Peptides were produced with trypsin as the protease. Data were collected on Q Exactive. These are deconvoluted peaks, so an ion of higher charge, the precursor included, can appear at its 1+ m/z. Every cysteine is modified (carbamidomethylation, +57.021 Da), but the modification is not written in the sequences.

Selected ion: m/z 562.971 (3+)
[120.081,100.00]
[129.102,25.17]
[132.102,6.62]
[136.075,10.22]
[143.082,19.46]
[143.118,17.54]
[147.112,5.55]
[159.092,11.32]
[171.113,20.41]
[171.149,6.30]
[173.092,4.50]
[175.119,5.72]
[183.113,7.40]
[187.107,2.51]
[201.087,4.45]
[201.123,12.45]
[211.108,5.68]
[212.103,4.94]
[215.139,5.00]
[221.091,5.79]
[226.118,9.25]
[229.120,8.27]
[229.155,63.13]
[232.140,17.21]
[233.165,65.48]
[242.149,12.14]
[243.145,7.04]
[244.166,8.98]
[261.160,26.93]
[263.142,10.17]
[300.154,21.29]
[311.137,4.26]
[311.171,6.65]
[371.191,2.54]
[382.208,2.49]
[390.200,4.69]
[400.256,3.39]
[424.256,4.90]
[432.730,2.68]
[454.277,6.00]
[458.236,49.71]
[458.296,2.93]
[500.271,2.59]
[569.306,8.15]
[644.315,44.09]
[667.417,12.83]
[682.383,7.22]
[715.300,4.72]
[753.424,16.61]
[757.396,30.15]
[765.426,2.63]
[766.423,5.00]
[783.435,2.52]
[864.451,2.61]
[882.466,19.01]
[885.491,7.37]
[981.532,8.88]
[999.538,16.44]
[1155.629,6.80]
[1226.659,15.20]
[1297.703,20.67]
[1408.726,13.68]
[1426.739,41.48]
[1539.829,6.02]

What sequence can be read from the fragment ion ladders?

The 3+ precursor at m/z 562.971 corresponds to a neutral mass of 1685.891 Da.

Stepping through the y ions from the C-terminus, beginning from water plus a proton (19.018):
y1 175.119: +156.101 = R
y2 232.140: +57.021 = G
y4 458.236: +226.096 = a gap that fits E + P (order open)
y5 644.315: +186.079 = W
y6 757.396: +113.081 = L/I
y7 885.491: +128.095 = K
y8 999.538: +114.047 = N
y? 1155.629: +156.091 = a gap that fits R, or G + V (order open)
y? 1226.659: +71.030 = A
y? 1297.703: +71.044 = A
y? 1426.739: +129.036 = E
y? 1539.829: +113.090 = L/I
Last y ion to whole peptide (MH+): 147.07 = F

The b-ion series, read from the N-terminus, with a start of 1.007 (one proton):
b2 261.160: +260.153 = a gap that fits F + L/I (order open)
b3 390.200: +129.040 = E

What the steps support is FLEAA[156.091]NKLW[226.096]GR; they leave the rest open. L = Leu or Ile.

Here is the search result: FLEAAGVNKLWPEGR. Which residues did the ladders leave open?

The gap of 156.091 is GV, calculated 156.090.
The gap of 226.096 is PE, calculated 226.095.
Whole peptide: calculated 1685.889 Da, measured 1685.891.

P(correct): 0.99
Marked peaks: 120.08 F immonium | 143.08 AA internal | 159.09 W immonium | 173.09 EA-CO internal | 175.12 y_1 | 201.09 EA internal | 232.14 y_2 | 233.17 a_2 | 243.15 b_2-H2O | 261.16 b_2 | 390.20 b_3 | 458.24 y_4 | 500.27 y_8++ | 569.31 y_10-H2O++ | 644.32 y_5 | 757.40 y_6 | 885.49 y_7 | 981.53 y_8-H2O | 999.54 y_8 | 1155.63 y_10 | 1226.66 y_11 | 1297.70 y_12 | 1408.73 y_13-H2O | 1426.74 y_13 | 1539.83 y_14